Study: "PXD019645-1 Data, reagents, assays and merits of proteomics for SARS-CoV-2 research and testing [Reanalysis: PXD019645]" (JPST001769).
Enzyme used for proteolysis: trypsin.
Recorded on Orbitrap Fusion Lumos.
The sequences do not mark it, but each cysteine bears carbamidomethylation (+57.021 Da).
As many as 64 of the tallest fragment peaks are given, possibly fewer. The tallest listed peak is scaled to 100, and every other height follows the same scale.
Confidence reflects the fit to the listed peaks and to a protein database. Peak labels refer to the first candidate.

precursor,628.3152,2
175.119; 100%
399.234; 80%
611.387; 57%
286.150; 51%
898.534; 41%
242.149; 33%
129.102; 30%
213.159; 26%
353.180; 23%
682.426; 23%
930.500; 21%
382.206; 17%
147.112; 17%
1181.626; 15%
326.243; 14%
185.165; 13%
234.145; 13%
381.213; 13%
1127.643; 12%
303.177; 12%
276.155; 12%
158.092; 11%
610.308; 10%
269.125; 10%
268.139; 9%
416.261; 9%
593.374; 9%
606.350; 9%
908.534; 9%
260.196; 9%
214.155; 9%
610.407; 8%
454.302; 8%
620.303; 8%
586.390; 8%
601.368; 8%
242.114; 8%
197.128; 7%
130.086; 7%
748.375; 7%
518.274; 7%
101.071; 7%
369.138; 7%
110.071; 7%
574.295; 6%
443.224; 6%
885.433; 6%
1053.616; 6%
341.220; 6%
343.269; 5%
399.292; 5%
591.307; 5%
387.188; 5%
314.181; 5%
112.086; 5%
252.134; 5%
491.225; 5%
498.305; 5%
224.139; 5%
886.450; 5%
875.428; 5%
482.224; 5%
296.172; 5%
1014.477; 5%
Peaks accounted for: [(147.112, "y1"), (234.145, "y2"), (381.213, "y3"), (518.274, "y4"), (748.375, "y6"), (885.433, "y7"), (443.224, "y7 2+"), (1014.477, "y8"), (242.149, "b2"), (875.428, "b7"), (129.102, "y1-H2O"), (130.086, "y1-NH3"), (224.139, "b2-H2O"), (353.180, "b3-H2O"), (491.225, "b4-NH3"), (101.071, "a1"), (214.155, "a2"), (110.071, "immonium H")]
Best hit: QLEHVMHFSK
Confidence: secure, 99%
Molecular formula: C56H86N16O15S | Precursor error: -1.7 ppm | Share of listed intensity explained: 22% | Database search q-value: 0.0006 | Residues the ladder does not order: Q1-L2, V5-M6